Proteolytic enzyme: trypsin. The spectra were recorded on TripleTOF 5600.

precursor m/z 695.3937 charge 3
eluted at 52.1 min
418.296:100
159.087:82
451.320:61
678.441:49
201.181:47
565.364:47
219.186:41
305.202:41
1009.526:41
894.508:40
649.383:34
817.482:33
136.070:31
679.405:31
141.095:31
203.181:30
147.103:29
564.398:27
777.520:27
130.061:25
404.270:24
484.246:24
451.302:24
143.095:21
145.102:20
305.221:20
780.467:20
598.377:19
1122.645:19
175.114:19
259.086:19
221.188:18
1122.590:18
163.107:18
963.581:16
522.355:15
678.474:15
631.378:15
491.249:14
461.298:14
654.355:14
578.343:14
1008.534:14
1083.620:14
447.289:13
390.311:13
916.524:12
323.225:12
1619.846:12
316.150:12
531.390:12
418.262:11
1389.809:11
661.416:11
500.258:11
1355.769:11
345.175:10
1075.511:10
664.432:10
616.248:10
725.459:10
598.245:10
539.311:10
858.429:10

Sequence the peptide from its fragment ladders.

The precursor has m/z 695.3937 and charge 3+, which gives a neutral mass of 2083.159 Da.

The y-ion series, read from the C-terminus, with a start of 19.018 (water plus a proton):
y1 451.320: +432.302 = K(+304.21)
y2 564.398: +113.078 = L/I
y3 678.441: +114.043 = N
y4 777.520: +99.079 = V
y5 963.581: +186.061 = W
The gap from the last y ion to the whole peptide (MH+) is 1120.59, which corresponds to an open gap

From a start of one proton (1.007), the b ions read from the N-terminal end:
b1 418.296: +417.289 = L/I with the terminal +304.21
b2 565.364: +147.068 = F
b3 679.405: +114.041 = N
b4 780.467: +101.062 = T
b5 894.508: +114.041 = N
b6 1008.534: +114.026 = N

The complement of y 963.581 lies 113.06 from b 1008.534: L/I

So the match is [iTRAQ8plex]-IFNTNNLWVNLK[iTRAQ8plex], and its mass works out to 2083.204 Da. The masses do not tell L from I, so that choice is not read from the ladders.

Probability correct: 0.99
Fragment assignments:
mz,ion
418.30,b1
451.32,y1
564.40,y2
565.36,b2
661.42,y3-NH3
678.44,y3
679.41,b3
777.52,y4
780.47,b4
894.51,b5
963.58,y5
1008.53,b6